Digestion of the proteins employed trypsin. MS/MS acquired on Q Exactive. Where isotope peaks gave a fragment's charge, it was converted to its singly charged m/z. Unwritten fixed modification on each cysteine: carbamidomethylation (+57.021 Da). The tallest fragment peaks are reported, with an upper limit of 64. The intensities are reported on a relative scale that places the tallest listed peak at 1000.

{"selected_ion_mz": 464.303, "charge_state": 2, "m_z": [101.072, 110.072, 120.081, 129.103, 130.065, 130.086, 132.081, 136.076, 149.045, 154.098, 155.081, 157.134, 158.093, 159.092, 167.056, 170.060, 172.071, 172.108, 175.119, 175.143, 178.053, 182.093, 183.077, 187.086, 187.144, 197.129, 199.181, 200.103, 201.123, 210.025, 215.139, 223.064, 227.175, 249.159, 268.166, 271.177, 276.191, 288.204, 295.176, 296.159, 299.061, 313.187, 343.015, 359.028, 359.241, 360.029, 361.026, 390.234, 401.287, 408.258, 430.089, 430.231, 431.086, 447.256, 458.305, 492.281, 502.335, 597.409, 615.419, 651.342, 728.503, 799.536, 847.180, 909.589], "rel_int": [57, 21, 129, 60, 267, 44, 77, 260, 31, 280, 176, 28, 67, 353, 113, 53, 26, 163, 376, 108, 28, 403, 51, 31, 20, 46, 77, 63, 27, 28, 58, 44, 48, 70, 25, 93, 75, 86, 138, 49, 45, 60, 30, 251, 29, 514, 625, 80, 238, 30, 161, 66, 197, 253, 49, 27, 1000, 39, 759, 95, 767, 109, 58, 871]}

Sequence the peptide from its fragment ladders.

With a charge of 2+, the precursor at m/z 464.303 amounts to 926.591 Da as a neutral molecule.

y-ion series, C-terminus onward, starting at 19.018 (water plus a proton):
y1 175.119: +156.101 = R
y2 288.204: +113.085 = L/I
y3 401.287: +113.083 = L/I
y4 502.335: +101.048 = T
y5 615.419: +113.084 = L/I
y6 728.503: +113.084 = L/I
y7 799.536: +71.033 = A
Subtract the last y ion from the whole peptide (MH+): 128.06 = Q

b series (read from the N-terminus; start 1.007, a proton):
b2 200.103: +199.096 = possibly A + Q
b3 313.187: +113.084 = L/I

The peptide comes out as QALLTLLR, calculated mass 926.591 Da. Caveat: nothing in these steps tells L from I.

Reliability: 0.99
Annotated peaks:
101.07: a1
158.09: y1-NH3
172.11: a2
175.12: y1
182.09: b2-H2O
183.08: b2-NH3
187.14: internal LT-CO
197.13: internal LT-H2O
199.18: internal LL-CO
200.10: b2
215.14: internal LT
227.18: internal LL
271.18: y2-NH3
288.20: y2
295.18: b3-H2O
296.16: b3-NH3
313.19: b3
401.29: y3
408.26: b4-H2O
502.34: y4
597.41: y5-H2O
615.42: y5
728.50: y6
799.54: y7